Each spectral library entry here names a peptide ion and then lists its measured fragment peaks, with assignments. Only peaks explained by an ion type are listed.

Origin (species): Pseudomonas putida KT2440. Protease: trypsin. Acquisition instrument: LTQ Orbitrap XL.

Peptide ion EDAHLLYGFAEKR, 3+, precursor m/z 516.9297
110.0713:46 "Imm-H"
120.0807:1000 "Imm-F"
136.0754:840 "Imm-Y"
175.1189:517 "y1+"
252.1503:38 "y4++"
303.2144:98 "y2+"
432.2577:86 "y3+"
503.2940:331 "y4+"
510.9297:161 "p-H2O+++"
548.2439:38 "b5-H2O+"
650.3553:94 "y5+"
707.3818:188 "y6+"
ID confidence: near certain